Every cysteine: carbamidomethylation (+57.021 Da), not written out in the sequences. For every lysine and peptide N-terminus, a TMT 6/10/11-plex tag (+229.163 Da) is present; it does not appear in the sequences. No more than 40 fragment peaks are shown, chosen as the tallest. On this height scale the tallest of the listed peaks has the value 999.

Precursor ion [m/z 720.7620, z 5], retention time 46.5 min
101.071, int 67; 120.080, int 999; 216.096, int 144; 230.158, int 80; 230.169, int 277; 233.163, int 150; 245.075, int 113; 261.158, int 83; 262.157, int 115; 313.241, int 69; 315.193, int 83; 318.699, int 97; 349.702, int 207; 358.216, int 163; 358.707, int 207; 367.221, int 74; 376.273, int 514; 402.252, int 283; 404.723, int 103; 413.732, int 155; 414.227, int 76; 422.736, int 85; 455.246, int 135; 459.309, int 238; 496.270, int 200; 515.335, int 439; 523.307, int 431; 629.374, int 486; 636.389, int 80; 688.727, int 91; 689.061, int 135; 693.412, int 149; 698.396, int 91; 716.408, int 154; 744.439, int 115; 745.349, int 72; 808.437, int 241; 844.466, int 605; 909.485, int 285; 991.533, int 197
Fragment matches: 376.27 [y(1)]; 523.31 [y(2)]; 262.16 [y(2) 2+]; 636.39 [y(3)]; 318.70 [y(3) 2+]; 693.41 [y(4)]; 808.44 [y(5)]; 404.72 [y(5) 2+]; 909.49 [y(6)]; 455.25 [y(6) 2+]; 402.25 [b(2)]; 515.34 [b(3)]; 629.37 [b(4)]; 716.41 [b(5)]; 844.47 [b(6)]; 991.53 [b(7)]; 459.31 [y(2)-CH4SO]; 230.16 [y(2)-CH4SO 2+]; 744.44 [y(5)-CH4SO]; 698.40 [b(5)-H2O]; 216.10 [internal SQ]; 233.16 [internal FL-CO]; 245.08 [internal DE]; 261.16 [internal FL]; 101.07 [immonium Q]; 120.08 [immonium F]; 230.17 [whole tag]
First choice: ATINSQFLDEDDAES[Phospho]QKFLTN[Deamidated]GLM[Oxidation]K
Chance of being right: 90%
Mods: phosphorylation on S15, deamidation on N21 and oxidation on M24 | Elemental formula: C145[13C]12H251N33[15N]3O55PS | Share of listed intensity explained: 80% | Backbone bonds with an ion: 12 of 24 | Protein: Sodium-coupled neutral amino acid transporter 4 isoform X1 (slc38a4, A0AC58J6E0) | Order taken from the database: A1-T2, L8-L19

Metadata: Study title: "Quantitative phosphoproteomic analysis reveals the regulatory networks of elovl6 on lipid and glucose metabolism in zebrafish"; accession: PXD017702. Sampled organism(s): Danio rerio. Sample conditions: material: liver; extract: IMAC phosphopeptide enrichment; tmt mix: wild type and elovl6 knockout livers. Proteolysis: trypsin. Instrument: Q Exactive Plus (fragmentation by HCD).